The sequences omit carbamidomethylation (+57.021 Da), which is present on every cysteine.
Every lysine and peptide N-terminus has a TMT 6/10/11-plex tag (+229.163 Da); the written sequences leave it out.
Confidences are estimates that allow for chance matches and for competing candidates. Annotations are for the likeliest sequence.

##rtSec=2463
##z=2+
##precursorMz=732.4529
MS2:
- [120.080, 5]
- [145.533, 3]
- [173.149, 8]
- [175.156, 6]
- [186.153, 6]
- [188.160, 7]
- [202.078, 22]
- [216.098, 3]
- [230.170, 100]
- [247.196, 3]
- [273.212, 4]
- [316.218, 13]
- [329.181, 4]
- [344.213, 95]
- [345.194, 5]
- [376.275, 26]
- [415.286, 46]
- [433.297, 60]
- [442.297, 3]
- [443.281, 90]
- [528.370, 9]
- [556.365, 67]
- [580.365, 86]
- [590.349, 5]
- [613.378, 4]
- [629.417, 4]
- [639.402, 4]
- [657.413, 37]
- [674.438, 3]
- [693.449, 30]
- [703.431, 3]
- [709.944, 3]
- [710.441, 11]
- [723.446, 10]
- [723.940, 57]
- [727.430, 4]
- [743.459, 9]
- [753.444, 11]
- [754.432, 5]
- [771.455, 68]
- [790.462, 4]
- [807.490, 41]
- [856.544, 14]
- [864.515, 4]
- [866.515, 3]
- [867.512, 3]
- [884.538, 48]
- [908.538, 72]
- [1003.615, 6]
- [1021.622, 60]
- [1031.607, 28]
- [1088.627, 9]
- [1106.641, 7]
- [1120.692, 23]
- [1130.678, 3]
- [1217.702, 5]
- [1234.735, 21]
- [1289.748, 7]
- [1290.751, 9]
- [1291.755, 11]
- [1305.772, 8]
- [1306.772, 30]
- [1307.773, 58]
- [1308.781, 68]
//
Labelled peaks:
y1 +K: 376.275
y2 +G: 433.297
y3 +F: 580.365
y4 +I: 693.449
y5 +N: 807.490
y6 +T: 908.538
y7 +L: 1021.622
y8 +V: 1120.692
b1 +N: 344.213
b2 +V: 443.281
b3 +L: 556.365
b4 +T: 657.413
b5 +N: 771.455
b6 +I: 884.538
b7 +F: 1031.607
b8 +G: 1088.627
y5-NH3: 790.462
y7-H2O: 1003.615
b4-H2O: 639.402
b5-H2O: 753.444
b5-NH3: 754.432
b6-NH3: 867.512
a1: 316.218
a2: 415.286
a3: 528.370
a4: 629.417
a5: 743.459
a6: 856.544
precursor-H2O^2: 723.446
precursor-NH3^2: 723.940
internal TN: 216.098
internal LTN: 329.181
imm F: 120.080
cleaved tag: 230.170
Candidate: NVLTNIFGK
Confidence in the match: very strong
Competing matches: -
PTMs: only the fixed ones; Elemental formula: C62[13C]8H116N14[15N]2O17; Theoretical neutral mass: 1462.8913 Da; Intensity explained: 77%; Backbone bonds with an ion: 8 of 8; Order not shown by the fragments: none

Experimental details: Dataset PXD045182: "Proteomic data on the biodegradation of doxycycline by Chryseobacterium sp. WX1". The sample was obtained from Chryseobacterium sp. P567. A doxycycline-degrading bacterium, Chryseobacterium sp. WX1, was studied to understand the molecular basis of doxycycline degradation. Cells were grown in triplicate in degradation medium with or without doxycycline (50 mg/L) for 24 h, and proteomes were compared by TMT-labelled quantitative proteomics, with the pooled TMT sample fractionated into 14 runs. Cleavage enzyme: trypsin. The spectra come from Orbitrap Exploris 480, and fragmentation was by HCD.